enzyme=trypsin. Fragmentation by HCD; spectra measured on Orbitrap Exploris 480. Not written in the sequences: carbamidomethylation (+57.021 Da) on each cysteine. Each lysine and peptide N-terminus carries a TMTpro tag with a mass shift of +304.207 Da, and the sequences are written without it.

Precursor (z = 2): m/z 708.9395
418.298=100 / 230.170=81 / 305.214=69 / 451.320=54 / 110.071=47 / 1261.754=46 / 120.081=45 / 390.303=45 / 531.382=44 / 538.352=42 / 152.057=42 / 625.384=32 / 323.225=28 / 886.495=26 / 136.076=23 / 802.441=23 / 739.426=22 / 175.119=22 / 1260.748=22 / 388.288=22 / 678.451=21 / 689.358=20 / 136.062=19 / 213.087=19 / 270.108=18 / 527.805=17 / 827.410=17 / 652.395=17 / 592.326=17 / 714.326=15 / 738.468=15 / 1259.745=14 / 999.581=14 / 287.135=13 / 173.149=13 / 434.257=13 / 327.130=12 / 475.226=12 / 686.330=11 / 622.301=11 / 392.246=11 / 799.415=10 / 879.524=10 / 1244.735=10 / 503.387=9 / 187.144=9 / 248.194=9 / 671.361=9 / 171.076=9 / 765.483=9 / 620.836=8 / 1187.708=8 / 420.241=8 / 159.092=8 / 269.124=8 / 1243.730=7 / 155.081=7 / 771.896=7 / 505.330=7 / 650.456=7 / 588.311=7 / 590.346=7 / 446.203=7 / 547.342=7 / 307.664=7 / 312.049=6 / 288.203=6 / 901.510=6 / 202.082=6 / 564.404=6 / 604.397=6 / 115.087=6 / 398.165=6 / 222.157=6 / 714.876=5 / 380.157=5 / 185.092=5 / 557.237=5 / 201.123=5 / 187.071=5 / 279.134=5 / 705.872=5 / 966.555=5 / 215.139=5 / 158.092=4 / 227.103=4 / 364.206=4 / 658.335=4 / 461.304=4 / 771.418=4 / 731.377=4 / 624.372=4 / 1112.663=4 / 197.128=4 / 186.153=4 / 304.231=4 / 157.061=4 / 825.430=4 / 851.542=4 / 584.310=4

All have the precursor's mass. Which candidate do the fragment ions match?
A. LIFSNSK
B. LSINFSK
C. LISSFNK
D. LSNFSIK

A, namely LIFSNSK. Matched b and y ions by option: 12 for A, 7 for B, 6 for C and 6 for D.

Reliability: 99%
Marked peaks: 418.298: b1, 305.214: cleaved tag, 451.320: y1, 120.081: immonium F, 390.303: a1, 531.382: b2, 538.352: y2, 886.495: y5, 739.426: y4, 678.451: b3, 652.395: y3, 999.581: y6, 879.524: b5, 503.387: a2, 765.483: b4, 650.456: a3, 966.555: b6